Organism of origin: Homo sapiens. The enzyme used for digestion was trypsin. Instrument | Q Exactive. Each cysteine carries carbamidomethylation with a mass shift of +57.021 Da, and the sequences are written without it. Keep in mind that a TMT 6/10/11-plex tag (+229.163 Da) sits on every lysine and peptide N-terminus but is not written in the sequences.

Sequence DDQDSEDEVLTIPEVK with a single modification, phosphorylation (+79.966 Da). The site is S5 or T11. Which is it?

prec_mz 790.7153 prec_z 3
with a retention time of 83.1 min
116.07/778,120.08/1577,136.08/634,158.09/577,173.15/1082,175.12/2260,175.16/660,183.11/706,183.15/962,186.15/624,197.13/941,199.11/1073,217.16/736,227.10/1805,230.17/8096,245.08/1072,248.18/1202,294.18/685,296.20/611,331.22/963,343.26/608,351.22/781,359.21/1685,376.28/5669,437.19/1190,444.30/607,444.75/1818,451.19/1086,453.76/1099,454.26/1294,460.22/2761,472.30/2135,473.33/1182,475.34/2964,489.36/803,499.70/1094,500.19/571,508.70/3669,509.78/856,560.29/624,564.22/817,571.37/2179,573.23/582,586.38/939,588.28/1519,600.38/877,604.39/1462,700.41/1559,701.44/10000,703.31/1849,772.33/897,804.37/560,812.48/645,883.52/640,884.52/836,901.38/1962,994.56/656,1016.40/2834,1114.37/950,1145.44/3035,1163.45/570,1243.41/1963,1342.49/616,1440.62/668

Result: site S5, DDQDS[Phospho]EDEVLTIPEVK. S5 accounts for b7 at 1114.37, b8 at 1243.41 and b9 at 1342.49, which T11 cannot do.

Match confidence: confident, 99%
Fragment assignments: y1 = 376.28; y2 = 475.34; y3 = 604.39; y4 = 701.44; y4²⁺ = 351.22; b2 = 460.22; b3 = 588.28; b4 = 703.31; b7 = 1114.37; b8 = 1243.41; b9 = 1342.49; y3-H2O = 586.38; y3-NH3²⁺ = 294.18; b5-H3PO4 = 772.33; b6-H3PO4 = 901.38; b7-H3PO4 = 1016.40; b8-H3PO4 = 1145.44; a3 = 560.29; internal PE-CO = 199.11; internal PE = 227.10; internal ED = 245.08; tag ion = 230.17